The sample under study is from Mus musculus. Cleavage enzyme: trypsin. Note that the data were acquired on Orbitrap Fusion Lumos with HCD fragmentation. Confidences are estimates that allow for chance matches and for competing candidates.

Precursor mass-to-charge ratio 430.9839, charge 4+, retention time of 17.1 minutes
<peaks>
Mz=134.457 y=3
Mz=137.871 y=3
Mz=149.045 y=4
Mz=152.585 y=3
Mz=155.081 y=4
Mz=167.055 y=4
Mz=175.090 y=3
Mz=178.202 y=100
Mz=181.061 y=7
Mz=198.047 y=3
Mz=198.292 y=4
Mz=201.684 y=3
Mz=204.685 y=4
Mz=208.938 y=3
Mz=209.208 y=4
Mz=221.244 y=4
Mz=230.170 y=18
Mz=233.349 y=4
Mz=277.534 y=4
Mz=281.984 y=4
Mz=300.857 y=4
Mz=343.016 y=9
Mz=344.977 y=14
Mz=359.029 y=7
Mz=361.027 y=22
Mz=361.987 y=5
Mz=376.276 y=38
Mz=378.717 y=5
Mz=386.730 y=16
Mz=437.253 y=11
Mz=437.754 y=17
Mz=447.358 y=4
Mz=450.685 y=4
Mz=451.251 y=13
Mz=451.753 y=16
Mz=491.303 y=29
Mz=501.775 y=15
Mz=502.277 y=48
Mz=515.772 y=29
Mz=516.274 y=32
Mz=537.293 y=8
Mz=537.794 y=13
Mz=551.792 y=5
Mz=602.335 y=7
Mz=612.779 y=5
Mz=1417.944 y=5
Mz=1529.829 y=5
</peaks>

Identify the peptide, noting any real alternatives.
- RK(tmt)EEEEAEDK(tmt), 0.99

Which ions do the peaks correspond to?
y1 at 376.276, y2 at 491.303, b4^2 at 386.730, b5^2 at 451.251, b6^2 at 515.772, y3-H2O at 602.335, tag ion at 230.170, b6^2 iso1 at 516.274

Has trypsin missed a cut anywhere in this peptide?
2 left uncut: after R1 and K2.

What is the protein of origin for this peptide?
Calreticulin (Calr, P14211), residues 376 to 385.

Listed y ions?
y1 and y2.

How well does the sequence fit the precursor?
Calculated m/z: 430.9834; error: +1.2 ppm.